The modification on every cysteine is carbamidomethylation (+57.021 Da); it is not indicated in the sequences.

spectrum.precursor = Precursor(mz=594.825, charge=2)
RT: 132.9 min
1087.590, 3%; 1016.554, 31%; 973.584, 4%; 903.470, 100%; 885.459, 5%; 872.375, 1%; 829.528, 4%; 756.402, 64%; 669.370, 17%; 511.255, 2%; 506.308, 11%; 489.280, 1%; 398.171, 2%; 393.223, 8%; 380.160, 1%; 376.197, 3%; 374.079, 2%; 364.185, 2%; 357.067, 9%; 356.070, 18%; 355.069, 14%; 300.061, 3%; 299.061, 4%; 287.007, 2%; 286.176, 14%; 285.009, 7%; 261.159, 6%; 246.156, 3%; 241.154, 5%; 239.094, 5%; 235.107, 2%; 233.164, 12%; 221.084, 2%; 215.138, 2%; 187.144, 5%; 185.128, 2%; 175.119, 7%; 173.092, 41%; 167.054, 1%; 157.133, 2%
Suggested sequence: TAIFSYLFAR, probability 0.99
Monoisotopic mass: 1187.6339 Da; Explained intensity: 79%; Cleavages seen: 9 of 9; Protein's organism: Aquifex aeolicus
Fragment matches: y7+ at 903.470, y6+ at 756.402, b2+ at 173.092, y8+ at 1016.554, y5+ at 669.370, b3+ at 286.176, int. IF-CO at 233.164, y4+ at 506.308, y3+ at 393.223, y1+ at 175.119, int. IF at 261.159, y7-H2O+ at 885.459, y3-NH3+ at 376.197, y2+ at 246.156, y9+ at 1087.590, int. AI-CO at 157.133, int. IFSY at 511.255, int. SYL at 364.185, int. FSY at 398.171, int. FS at 235.107, int. AI at 185.128, int. FSY-H2O at 380.160, y4-NH3+ at 489.280

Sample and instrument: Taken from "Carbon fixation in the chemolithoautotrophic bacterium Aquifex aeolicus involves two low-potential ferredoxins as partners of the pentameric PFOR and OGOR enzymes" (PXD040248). The sample material stems from Aquifex aeolicus. Sample conditions: strain: VF5; material: cells; medium: SME mineral medium with H2/CO2 and thiosulfate; time: late exponential phase; extract: soluble fraction. The peptides result from digestion with trypsin. Acquired on Q Exactive with HCD.